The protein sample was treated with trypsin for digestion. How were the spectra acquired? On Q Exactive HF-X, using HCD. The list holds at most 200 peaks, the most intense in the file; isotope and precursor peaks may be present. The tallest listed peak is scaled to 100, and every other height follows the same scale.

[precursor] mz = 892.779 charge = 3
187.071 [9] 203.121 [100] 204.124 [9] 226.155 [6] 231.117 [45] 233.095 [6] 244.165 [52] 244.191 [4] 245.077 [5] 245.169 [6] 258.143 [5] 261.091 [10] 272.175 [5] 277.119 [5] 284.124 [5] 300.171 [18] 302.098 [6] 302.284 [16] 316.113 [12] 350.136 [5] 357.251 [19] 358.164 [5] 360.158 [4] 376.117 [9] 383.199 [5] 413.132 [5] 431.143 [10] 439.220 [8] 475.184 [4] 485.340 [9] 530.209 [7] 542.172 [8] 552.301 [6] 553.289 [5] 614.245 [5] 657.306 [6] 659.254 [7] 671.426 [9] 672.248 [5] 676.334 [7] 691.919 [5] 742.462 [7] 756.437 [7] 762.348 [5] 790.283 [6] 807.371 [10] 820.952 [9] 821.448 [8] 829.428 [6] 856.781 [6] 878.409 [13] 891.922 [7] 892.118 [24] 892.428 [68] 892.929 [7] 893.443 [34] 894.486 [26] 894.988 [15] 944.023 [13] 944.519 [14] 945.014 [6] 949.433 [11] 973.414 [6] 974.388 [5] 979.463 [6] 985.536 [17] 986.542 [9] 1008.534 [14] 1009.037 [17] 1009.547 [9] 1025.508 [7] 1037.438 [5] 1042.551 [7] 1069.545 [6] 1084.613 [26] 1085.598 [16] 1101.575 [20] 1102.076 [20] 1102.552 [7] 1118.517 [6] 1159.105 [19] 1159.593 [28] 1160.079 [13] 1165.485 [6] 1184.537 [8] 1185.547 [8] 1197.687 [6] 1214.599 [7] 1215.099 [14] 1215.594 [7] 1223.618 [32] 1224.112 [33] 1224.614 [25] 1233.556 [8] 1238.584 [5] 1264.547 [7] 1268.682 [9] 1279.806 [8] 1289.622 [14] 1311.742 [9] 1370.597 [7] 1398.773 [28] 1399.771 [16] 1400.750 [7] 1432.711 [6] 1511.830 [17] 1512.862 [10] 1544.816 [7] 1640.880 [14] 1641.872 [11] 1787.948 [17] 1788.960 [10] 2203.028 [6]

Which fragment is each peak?
y2	244.165
y3	357.251
y4	485.340
y5	671.426
y6	742.462
y8	985.536
y9	1084.613
y10	1197.687
y11	1311.742
y12	1398.773
y13	1511.830
y13++	756.437
y14	1640.880
y14++	820.952
y15	1787.948
y15++	894.486
y16++	944.023
y17++	1008.534
y19++	1101.575
y20++	1159.105
y21++	1223.618
b2	231.117
b3	360.158
b4	475.184
b7	790.283
b10	1165.485
y2-H2O	226.155
y21-H2O++	1214.599
y21-NH3++	1215.099
a2	203.121
int GE	187.071
int ME-CO	233.095
int ED	245.077
int ME	261.091
int FE	277.119
int EDG	302.098
int GEE	316.113
int MED	376.117
int EDGE	431.143
a2 isotope	204.124
y2 isotope	245.169
y14++ isotope	821.448
y15++ isotope	894.988
y16++ isotope	944.519
y16++ 2nd isotope	945.014
y8 isotope	986.542
y17++ isotope	1009.037
y17++ 2nd isotope	1009.547
y19++ isotope	1102.076
y21-NH3++ isotope	1215.594
y21++ isotope	1224.112
y21++ 2nd isotope	1224.614
y12 isotope	1399.771
y14 isotope	1641.872
y15 isotope	1788.960

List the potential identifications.
VMEDGEEVFELSNIVNEAWKLPK 0.99
Likely interfering peptide: LWFPEGVC(cam)EWDAC(cam)TNAWIYEK (3+, m/z 892.06): b2 300.171, y3 439.220, y4 552.301, b7 829.428, y9 1184.537, y11 1370.597